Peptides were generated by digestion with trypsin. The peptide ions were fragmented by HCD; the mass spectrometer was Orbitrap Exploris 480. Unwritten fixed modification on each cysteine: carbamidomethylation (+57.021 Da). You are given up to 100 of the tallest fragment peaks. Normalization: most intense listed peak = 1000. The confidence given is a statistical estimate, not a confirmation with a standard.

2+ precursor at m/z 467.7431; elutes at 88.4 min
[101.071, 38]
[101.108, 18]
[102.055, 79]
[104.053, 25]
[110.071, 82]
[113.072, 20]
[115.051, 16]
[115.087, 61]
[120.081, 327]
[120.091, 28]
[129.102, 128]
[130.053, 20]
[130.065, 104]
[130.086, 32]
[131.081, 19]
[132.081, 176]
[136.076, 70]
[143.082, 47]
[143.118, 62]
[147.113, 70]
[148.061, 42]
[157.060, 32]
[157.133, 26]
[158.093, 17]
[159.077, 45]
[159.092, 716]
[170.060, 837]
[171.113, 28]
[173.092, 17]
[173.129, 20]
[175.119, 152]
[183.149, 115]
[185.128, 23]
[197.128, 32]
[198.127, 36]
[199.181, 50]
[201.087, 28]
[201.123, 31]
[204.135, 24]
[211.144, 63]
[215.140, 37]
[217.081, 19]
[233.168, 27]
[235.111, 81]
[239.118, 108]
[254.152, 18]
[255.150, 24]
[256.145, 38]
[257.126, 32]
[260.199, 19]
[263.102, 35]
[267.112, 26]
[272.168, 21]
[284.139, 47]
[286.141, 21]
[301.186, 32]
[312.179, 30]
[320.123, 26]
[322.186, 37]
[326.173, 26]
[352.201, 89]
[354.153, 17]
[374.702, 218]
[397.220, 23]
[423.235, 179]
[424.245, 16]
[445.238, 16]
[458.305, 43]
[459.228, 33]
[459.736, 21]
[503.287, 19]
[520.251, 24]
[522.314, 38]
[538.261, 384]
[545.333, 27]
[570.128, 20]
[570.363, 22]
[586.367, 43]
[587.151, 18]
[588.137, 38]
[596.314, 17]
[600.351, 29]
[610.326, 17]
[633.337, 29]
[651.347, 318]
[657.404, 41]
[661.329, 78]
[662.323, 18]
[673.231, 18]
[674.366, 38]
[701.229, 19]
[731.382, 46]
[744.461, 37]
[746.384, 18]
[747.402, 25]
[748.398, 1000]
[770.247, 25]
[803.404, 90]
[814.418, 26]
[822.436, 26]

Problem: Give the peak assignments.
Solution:
- y(1), 175.119
- y(2), 322.186
- y(3), 423.235
- y(4), 538.261
- y(5), 651.347
- y(5)²⁺, 326.173
- y(6), 748.398
- y(6)²⁺, 374.702
- b(2), 284.139
- b(3), 397.220
- y(1)-NH3, 158.093
- y(4)-H2O, 520.251
- y(5)-H2O, 633.337
- a(2), 256.145
- p-NH3²⁺, 459.228
- int PI-CO, 183.149
- int PI, 211.144
- int DT, 217.081
- imm. F, 120.081
- imm. W, 159.092

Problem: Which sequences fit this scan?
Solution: WPIDTFR
Confidence in the match: confident

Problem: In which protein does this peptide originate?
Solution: Substrate-binding component of ABC transporter (pRL120556, Q1M3Q9, Rhizobium johnstonii), residues 186 to 192; the same sequence is also encoded elsewhere (other genes: 14).

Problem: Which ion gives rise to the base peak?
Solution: The peak at m/z 748.398 is y(6): the last 6 residues (PIDTFR), charge 1+.

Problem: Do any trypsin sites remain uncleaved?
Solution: The peptide contains none.